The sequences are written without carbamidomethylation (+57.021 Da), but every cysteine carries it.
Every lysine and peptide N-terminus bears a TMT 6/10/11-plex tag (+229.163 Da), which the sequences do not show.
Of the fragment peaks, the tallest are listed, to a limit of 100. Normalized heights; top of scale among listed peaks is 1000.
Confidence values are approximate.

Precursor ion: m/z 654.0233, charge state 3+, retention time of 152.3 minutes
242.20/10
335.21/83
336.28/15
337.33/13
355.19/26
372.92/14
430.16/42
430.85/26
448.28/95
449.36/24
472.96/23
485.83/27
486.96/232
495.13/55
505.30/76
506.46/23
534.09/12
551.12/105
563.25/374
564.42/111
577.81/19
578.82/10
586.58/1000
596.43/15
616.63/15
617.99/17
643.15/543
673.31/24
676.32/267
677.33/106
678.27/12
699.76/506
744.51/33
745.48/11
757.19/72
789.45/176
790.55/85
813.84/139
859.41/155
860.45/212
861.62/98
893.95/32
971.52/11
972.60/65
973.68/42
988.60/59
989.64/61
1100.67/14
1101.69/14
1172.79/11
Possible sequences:
1) FGAPAADIQALIDICR, very strong, 99%
Formula: C84[13C]4H143N22[15N]O25S
Monoisotopic mass: 1959.0451 Da
Mass error: +1.5 ppm
Share of listed intensity explained: 92%
Bond coverage: 12 of 15
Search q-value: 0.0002
From protein: ornithine decarboxylase (PAPYR_3205, A0ABQ8UN30)
Taxon: Paratrimastix pyriformis
Measured neutral mass: 1959.048 Da
Residues the ladder does not order: F1-A3, P4-A5
Explained peaks:
mz,ion
335.21,y(2)
430.85,y(7) 2+
448.28,y(3)
449.36,y(3) isotope
485.83,y(8)-H2O 2+
486.96,b(8) 2+
505.30,b(3)
506.46,b(3) isotope
551.12,b(9) 2+ or y(9) 2+
563.25,y(4)
564.42,y(4) isotope
586.58,b(10) 2+
643.15,b(11) 2+
673.31,b(5)
676.32,y(5)
677.33,y(5) isotope
699.76,b(12) 2+
744.51,b(6)
745.48,b(6) isotope
757.19,b(13) 2+
789.45,y(6)
790.55,y(6) isotope
813.84,b(14) 2+
859.41,b(7)
860.45,y(7)
861.62,y(7) isotope
893.95,b(15) 2+
972.60,b(8)
973.68,b(8) isotope
988.60,y(8)
1100.67,b(9)

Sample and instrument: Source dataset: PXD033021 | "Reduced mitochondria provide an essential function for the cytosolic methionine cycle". The analysed material came from Paratrimastix pyriformis. Sample conditions: material: cells; tmt channels: differential centrifugation subcellular fractions (LOPIT). Digestion of the proteins employed trypsin. Run on Orbitrap Fusion, fragmented with CID. Fragments were measured at unit resolution, so match them within 0.5 m/z.